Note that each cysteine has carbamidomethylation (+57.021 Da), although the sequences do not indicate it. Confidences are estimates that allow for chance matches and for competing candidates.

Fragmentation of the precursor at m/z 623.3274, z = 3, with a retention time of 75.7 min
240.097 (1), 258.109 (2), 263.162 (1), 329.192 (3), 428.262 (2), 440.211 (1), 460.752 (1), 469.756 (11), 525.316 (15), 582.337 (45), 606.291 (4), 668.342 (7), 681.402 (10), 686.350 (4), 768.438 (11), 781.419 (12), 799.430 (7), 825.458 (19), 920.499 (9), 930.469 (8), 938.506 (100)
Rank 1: SGLGSQVGLMP[Oxidation]GSVGPVGPR
P(correct): 99%
Modified residues: oxidation on P11 | Elemental formula: C79H134N24O26S | Monoisotopic mass: 1866.9622 Da | Mass error: -1.0 ppm | Intensity explained: 98% | Source protein: Collagen alpha-2(V) chain (COL5A2, P05997) | Position in protein: 202-221 | Taxon: Homo sapiens | Order taken from the database: S1-G8, G18-R20
Interpreted peaks: int P[Oxidation]GS-H2O (240.097); int P[Oxidation]GS (258.109); y(5)++ (263.162); y(3) (329.192); y(4) (428.262); y(10)-H2O++ (460.752); y(10)++ (469.756); y(5) (525.316); y(6) (582.337); b(8)-H2O (668.342); y(7) (681.402); b(8) (686.350); y(8) (768.438); b(9)-H2O (781.419); b(9) (799.430); y(9) (825.458); y(10)-H2O (920.499); b(10) (930.469); y(10) (938.506)

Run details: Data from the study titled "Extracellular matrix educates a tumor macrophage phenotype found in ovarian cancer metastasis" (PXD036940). The sample analysed here came from Homo sapiens. Experimental condition: clinical group: ovarian cancer metastasis; extract: ECM enrichment, urea solubilization, trypsin digest. Protease for the digest: trypsin. The instrument was Q Exactive.